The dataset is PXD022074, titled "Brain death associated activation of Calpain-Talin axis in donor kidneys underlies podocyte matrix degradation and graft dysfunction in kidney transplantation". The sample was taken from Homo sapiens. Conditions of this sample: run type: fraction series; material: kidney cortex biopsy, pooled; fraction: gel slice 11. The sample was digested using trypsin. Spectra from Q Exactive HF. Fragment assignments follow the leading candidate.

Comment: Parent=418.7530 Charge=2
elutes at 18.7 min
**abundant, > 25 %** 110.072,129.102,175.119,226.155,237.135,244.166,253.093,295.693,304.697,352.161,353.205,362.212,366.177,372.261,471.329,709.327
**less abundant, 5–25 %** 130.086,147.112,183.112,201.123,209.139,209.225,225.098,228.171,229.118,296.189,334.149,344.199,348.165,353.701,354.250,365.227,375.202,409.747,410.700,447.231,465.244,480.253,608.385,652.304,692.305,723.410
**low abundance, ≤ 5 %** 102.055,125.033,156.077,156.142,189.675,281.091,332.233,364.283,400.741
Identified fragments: {"y1 +K": 147.11, "y2 +P": 244.17, "y3 +K": 372.26, "y4 +V": 471.33, "y5 +H": 608.39, "y5²⁺": 304.70, "y6 +D": 723.41, "y6²⁺": 362.21, "b2 +ID": 229.12, "b3 +H": 366.18, "b4 +V": 465.24, "y1-H2O": 129.10, "y1-NH3": 130.09, "y2-H2O": 226.16, "y3-H2O": 354.25, "y6-H2O²⁺": 353.21, "y6-NH3²⁺": 353.70, "b3-H2O": 348.17, "b4-H2O": 447.23, "a2": 201.12, "p-H2O²⁺": 409.75, "internal HV-CO": 209.14, "internal DH-CO": 225.10, "internal VK": 228.17, "internal HV": 237.14, "internal DH": 253.09, "internal DHV": 352.16, "internal HVK": 365.23, "internal DHVK": 480.25, "Imm-H": 110.07}
Proposed sequence: IDHVKPK (confidence 99%)
PTMs: none
Elemental formula: C38H65N11O10
Monoisotopic mass: 835.4916 Da
Explained intensity: 76%
Order not fixed by the main ion series: none